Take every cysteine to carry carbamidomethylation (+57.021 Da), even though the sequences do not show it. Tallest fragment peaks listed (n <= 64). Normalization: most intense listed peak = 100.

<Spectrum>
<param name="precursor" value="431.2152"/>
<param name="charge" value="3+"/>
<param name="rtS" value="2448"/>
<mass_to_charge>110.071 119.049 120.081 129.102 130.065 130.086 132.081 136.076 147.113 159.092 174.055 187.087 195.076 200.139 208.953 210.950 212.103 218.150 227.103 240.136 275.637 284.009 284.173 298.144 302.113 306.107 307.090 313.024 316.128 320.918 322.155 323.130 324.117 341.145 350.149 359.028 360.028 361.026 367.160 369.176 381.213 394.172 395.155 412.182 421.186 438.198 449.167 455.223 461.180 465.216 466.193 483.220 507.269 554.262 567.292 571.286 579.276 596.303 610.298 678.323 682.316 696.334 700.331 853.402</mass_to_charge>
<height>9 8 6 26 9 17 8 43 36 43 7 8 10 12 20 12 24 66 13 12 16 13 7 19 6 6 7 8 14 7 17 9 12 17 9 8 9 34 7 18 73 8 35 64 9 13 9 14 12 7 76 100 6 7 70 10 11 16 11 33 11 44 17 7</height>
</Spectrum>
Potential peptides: {"NPEAAIEWYAK": 0.99}
Elemental formula: C60H86N14O18
Explained intensity: 73%
Bond coverage: 9 of 10
Organism: Homo sapiens
Peaks accounted for:
129.102: y1-H2O
130.086: y1-NH3
136.076: immonium Y
147.113: y1
159.092: immonium W
195.076: b2-NH3
200.139: y2-H2O
212.103: b2
218.150: y2
227.103: internal-PE
275.637: y4-NH3^2+
316.128: internal-EW
322.155: internal-WY-CO
324.117: b3-NH3
341.145: b3
350.149: internal-WY
369.176: internal-PEAA
381.213: y3
394.172: b4-H2O
395.155: b4-NH3
412.182: b4
421.186: internal-WYA
455.223: a5
466.193: b5-NH3
483.220: b5
567.292: y4
579.276: b6-NH3
596.303: b6
678.323: y5-H2O
696.334: y5

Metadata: organism=Homo sapiens. The peptides come from proteins digested with trypsin. Ions fragmented via HCD.